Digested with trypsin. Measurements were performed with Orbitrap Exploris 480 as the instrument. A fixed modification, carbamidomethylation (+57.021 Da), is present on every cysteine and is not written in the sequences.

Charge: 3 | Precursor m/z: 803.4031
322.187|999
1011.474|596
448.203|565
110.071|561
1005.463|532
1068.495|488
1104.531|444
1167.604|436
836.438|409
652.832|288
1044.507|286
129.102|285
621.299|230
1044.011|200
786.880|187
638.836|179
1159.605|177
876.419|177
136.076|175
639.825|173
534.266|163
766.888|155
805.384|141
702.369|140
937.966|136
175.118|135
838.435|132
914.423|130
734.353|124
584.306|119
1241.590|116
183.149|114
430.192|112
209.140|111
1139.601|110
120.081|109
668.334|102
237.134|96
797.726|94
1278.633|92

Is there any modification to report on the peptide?
No modifications to list.

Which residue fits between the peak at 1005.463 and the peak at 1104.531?
The spacing of 99.068 matches valine (V), whose residue mass is 99.068.

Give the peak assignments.
322.187 = y2 | 110.071 = H immonium | 1005.463 = y9 | 1104.531 = y10 | 1167.604 = b10 | 836.438 = b7 | 652.832 = b11^2+ | 1044.507 = b19^2+ isotope | 621.299 = y11^2+ | 1044.011 = b19^2+ | 786.880 = y14^2+ | 876.419 = y8 | 534.266 = y4 | 766.888 = b13^2+ | 805.384 = y7 | 702.369 = b12^2+ | 937.966 = b17^2+ | 175.118 = y1 | 734.353 = y6 | 584.306 = b10^2+ | 1241.590 = y11 | 209.140 = internal HV-28 | 1139.601 = a10 | 120.081 = F immonium | 237.134 = internal HV | 797.726 = p-17^3+

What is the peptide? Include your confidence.
WPLRGPEPPHHVEAAAEPDFR [0.99]